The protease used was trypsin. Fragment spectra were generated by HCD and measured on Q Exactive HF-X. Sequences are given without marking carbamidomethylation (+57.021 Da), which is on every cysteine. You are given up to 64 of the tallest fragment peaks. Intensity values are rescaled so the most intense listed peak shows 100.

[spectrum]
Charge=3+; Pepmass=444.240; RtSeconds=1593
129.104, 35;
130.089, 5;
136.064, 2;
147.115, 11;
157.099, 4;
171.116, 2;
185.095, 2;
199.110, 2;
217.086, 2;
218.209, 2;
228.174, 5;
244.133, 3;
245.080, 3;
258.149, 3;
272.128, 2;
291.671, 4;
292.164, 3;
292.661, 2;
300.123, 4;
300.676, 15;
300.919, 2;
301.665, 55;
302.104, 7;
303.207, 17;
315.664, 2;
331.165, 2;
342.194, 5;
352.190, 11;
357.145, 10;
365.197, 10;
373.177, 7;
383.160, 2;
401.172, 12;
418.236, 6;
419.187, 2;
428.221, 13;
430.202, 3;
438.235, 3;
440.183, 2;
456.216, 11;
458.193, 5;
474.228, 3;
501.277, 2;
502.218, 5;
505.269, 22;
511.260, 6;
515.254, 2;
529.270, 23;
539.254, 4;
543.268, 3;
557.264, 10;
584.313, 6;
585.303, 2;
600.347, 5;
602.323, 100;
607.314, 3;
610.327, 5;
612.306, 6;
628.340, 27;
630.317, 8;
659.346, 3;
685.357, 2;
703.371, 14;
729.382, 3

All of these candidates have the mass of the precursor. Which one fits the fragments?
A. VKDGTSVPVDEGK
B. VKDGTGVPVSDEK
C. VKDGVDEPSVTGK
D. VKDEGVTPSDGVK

VKDEGVTPSDGVK, labeled D. Count the b and y ions that match: 2 for A, 2 for B, 2 for C and 14 for D.

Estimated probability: 99%
Peak assignments: 129.10 y1-H2O, 130.09 y1-NH3, 147.12 y1, 157.10 internal GV, 171.12 internal TP-CO, 185.10 internal PS, 199.11 internal TP, 217.09 internal DE-CO, 228.17 b2, 244.13 y5-H2O++, 245.08 internal DE, 258.15 internal GVT, 272.13 internal DGV, 292.66 y6-H2O++, 300.12 internal PSD, 301.67 y6++, 302.10 internal DEG, 303.21 y3, 352.19 y7++, 357.15 internal PSDG, 365.20 b7++, 373.18 internal KDE, 401.17 internal DEGV, 418.24 y4, 430.20 internal KDEG, 438.24 precursor-H2O+++, 456.22 internal PSDGV, 501.28 a5, 505.27 y5, 511.26 b5-H2O, 529.27 b5, 543.27 b11++, 584.31 y6-H2O, 600.35 a6, 602.32 y6, 607.31 y12-H2O++, 610.33 b6-H2O, 628.34 b6, 685.36 y7-H2O, 703.37 y7, 729.38 b7